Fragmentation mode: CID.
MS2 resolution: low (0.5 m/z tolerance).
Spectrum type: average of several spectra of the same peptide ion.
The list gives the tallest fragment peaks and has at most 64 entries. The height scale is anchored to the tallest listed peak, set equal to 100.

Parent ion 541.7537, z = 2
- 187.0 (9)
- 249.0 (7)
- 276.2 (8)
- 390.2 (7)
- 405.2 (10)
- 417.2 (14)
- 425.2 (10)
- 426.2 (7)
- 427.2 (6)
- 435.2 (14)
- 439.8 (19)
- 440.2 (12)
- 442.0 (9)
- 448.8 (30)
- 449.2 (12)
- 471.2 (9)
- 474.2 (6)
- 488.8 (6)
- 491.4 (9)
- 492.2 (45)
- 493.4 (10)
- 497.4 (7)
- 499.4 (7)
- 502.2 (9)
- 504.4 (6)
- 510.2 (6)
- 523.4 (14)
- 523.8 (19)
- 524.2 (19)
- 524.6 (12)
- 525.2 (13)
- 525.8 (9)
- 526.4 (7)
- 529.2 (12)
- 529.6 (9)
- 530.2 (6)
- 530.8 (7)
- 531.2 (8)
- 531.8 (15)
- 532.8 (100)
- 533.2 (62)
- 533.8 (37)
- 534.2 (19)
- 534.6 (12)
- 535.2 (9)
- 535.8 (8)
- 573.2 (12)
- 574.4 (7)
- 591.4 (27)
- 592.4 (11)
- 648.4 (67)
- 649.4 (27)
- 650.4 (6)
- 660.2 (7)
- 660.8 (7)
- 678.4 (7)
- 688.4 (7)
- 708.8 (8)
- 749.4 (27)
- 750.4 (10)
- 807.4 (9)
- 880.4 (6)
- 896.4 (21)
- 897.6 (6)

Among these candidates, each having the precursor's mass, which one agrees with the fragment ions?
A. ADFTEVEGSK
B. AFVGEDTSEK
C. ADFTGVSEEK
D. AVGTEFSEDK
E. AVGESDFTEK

It is C, ADFTGVSEEK. A count of matched b and y ions gives 6 for A, 4 for B, 12 for C, 0 for D and 3 for E.

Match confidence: very strong, 99%
Fragment matches: 187.0 [b2], 276.2 [y2], 405.2 [y3], 417.2 [b4-H2O], 435.2 [b4], 448.8 [y8²⁺], 492.2 [y4 or b5], 532.8 [prec-H2O²⁺], 573.2 [b6-H2O or y5-H2O], 591.4 [y5 or b6], 648.4 [y6], 649.4 [y6 13C], 660.2 [b7-H2O], 678.4 [b7], 749.4 [y7], 750.4 [y7 13C], 807.4 [b8], 896.4 [y8], 897.6 [y8 13C]